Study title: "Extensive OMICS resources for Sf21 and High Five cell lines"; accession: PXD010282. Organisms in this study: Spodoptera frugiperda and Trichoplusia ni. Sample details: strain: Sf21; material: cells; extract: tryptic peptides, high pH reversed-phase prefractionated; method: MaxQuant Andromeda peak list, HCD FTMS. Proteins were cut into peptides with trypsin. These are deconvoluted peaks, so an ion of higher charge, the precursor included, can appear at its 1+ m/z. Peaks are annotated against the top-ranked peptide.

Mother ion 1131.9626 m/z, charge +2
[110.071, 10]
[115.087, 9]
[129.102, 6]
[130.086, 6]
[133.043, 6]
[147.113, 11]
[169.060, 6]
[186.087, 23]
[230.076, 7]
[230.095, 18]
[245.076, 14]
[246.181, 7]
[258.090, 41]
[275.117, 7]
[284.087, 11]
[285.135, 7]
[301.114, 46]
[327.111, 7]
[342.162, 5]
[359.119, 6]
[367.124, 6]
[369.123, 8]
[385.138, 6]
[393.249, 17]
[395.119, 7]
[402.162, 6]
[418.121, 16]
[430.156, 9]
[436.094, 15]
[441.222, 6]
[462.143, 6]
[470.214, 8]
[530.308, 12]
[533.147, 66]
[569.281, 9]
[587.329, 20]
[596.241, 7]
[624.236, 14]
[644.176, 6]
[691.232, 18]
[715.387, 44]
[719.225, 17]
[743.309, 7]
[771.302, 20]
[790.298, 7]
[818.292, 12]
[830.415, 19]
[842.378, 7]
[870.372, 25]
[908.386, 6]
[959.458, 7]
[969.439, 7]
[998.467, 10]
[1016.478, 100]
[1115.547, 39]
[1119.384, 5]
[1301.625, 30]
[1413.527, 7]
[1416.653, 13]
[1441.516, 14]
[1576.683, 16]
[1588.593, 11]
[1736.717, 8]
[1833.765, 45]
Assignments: y1 = 147.11; y2 = 246.18; y3 = 393.25; y4 = 530.31; y5 = 587.33; y7 = 715.39; y8 = 830.42; y9 = 959.46; y10 = 1016.48; y11 = 1115.55; y12 = 1301.63; y13 = 1416.65; y14 = 1576.68; y15 = 1736.72; y16 = 1833.77; b2 = 186.09; b3 = 301.11; b4 = 430.16; y1-H2O = 129.10; y1-NH3 = 130.09; y10-H2O = 998.47; y16-H2O(2+) = 908.39; b2-NH3 = 169.06; b3-NH3 = 284.09; a4 = 402.16; internal ND = 230.08; internal PC[Carbamidomethyl]-CO = 230.10; internal DE = 245.08; internal PC[Carbamidomethyl] = 258.09; internal HF = 285.14; internal NDE = 359.12; internal PC[Carbamidomethyl]C[Carbamidomethyl] = 418.12; internal C[Carbamidomethyl]C[Carbamidomethyl]D = 436.09; internal GHFV = 441.22; internal C[Carbamidomethyl]DW = 462.14; internal PC[Carbamidomethyl]C[Carbamidomethyl]D = 533.15; internal PC[Carbamidomethyl]C[Carbamidomethyl]DW = 719.23; internal PC[Carbamidomethyl]C[Carbamidomethyl]DWV = 818.29; immonium H = 110.07; immonium C(cam) = 133.04
Matches: {"ANDEPC[Carbamidomethyl]C[Carbamidomethyl]DWVGEDGAGHFVK": "99%"}
Modifications: carbamidomethylation on C6 and carbamidomethylation on C7
Mass error: +0.0 ppm
Cleavages seen: 17 of 19
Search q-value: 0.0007
Neutral mass: 2261.911 Da